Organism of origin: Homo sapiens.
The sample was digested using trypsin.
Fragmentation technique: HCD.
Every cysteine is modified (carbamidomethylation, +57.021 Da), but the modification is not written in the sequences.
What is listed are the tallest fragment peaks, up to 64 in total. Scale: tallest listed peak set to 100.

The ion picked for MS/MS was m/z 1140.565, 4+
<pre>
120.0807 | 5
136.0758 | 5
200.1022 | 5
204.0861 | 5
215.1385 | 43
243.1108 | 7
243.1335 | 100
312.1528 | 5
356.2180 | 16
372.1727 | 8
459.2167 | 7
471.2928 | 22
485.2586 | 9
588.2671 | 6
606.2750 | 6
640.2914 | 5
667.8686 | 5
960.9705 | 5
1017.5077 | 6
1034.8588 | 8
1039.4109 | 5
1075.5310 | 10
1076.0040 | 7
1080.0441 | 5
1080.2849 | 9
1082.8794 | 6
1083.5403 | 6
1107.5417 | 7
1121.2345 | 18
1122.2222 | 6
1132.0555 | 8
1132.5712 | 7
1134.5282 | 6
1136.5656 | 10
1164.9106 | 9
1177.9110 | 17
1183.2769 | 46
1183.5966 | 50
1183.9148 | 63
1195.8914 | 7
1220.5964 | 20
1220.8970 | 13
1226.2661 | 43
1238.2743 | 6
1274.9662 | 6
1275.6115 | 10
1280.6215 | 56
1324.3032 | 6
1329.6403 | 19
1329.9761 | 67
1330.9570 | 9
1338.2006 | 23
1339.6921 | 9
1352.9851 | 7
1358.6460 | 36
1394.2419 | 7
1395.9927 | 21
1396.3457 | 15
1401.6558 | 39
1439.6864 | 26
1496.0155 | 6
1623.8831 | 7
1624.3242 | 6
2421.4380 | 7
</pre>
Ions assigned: 471.2928 -> y4, 1082.8794 -> y27 3+, 1121.2345 -> y28 3+ +D, 1226.2661 -> y31 3+ +EGE, 1280.6215 -> y32 3+ +Y, 1329.6403 -> y33 3+ +F, 1358.6460 -> y34 3+ +S, 1401.6558 -> y35 3+ +E, 243.1335 -> b2 +IE, 356.2180 -> b3 +I, 485.2586 -> b4 +E, 215.1385 -> a2, 372.1727 -> internal-EIE, 120.0807 -> imm(F), 136.0758 -> imm(Y), 1329.9761 -> y33 3+ 13C
Candidates, best first:
  IEIESFYEGEDFSETLTRAKFEELNMDLFRSTMKPVQK selected as M+1 (0.65)
  IEIESFYEGEDFSETLTRAKFEELN[Deamidated]MDLFRSTMKPVQK (0.20)
Species: Homo sapiens